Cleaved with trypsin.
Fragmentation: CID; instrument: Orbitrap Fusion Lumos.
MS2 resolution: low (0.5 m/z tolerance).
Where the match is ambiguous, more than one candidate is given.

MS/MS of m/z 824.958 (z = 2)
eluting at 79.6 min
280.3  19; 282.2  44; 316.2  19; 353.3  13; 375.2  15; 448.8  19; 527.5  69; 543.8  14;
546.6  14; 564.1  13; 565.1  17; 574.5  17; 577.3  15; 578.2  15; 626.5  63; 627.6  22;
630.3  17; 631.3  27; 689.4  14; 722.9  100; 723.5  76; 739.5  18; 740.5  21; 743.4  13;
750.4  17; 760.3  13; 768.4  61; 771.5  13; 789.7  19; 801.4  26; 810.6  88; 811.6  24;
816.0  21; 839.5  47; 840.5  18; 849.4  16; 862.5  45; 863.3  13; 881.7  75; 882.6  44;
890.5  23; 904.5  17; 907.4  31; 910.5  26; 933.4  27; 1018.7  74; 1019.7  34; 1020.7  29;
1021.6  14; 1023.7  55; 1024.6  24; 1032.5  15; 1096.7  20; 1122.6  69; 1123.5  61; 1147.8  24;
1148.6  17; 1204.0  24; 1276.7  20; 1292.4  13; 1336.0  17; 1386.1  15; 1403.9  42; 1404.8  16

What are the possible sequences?
1) GFPAEEHAAIVPAIVK - near certain

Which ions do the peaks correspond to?
527.5 (y5), 574.5 (y11 2+), 626.5 (y6), 627.6 (y6 isotope), 631.3 (b6), 722.9 (y14 2+), 739.5 (y7), 740.5 (a7), 750.4 (b7-H2O), 768.4 (b7), 810.6 (y8), 811.6 (y8 isotope), 816.0 (parent-H2O 2+), 839.5 (b8), 840.5 (b8 isotope), 881.7 (y9), 882.6 (y9 isotope), 910.5 (b9), 1018.7 (y10), 1019.7 (y10 isotope), 1023.7 (b10), 1024.6 (b10 isotope), 1122.6 (b11), 1123.5 (b11 isotope), 1147.8 (y11), 1276.7 (y12), 1403.9 (b14), 1404.8 (b14 isotope)

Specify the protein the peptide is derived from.
Succinate--CoA ligase [ADP-forming] subunit beta (sucC, U1FB21), residues 161 to 176.

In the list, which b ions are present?
b6, b7, b8, b9, b10, b11 and b14.

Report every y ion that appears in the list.
y5, y6, y7, y8, y9, y10, y11, y12 and y14.

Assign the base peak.
What appears at m/z 722.9 is y14 2+, namely the last 14 residues (PAEEHAAIVPAIVK), charge 2+.